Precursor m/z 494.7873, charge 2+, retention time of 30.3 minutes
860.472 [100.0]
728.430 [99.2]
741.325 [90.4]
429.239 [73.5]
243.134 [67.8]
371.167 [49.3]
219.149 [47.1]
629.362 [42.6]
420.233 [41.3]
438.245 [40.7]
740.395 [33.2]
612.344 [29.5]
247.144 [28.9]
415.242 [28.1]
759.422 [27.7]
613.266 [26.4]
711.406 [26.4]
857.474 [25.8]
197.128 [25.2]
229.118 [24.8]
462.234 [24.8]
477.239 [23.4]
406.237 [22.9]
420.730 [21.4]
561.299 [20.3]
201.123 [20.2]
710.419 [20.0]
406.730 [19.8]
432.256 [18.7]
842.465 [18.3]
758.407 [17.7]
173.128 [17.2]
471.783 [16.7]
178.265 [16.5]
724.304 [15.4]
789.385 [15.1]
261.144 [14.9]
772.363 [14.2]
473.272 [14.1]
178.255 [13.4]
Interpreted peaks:
- 261.144: y_2 +EI
- 759.422: y_7
- 860.472: y_8 +T
- 473.272: b_4
- 629.362: b_6 +GV
- 728.430: b_7 +V
- 857.474: b_8 +E
- 429.239: b_8^2
- 243.134: y_2-18
- 842.465: y_8-18
- 710.419: b_7-18
- 711.406: b_7-17
- 420.233: b_8-18^2
- 420.730: b_8-17^2
- 201.123: int. VE-28
- 229.118: int. VE
Candidate: KTKDGVVEI
Confidence: 99%
Competing matches: nothing close
Monoisotopic mass: 987.5601 Da
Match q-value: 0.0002
Source protein: Heat shock protein beta-1 (HSPB1, P04792)
Location: 112-120
Measured neutral mass: 987.560 Da

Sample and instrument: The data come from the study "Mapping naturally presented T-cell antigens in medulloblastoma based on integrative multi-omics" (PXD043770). Material from Homo sapiens was analysed. The sample: material: brain tumor tissue; clinical group: medulloblastoma; extract: HLA class I immunoprecipitation (W6/32). The peptides were analyzed without enzymatic digestion. Instrument = Orbitrap Fusion Lumos; fragmentation = CID.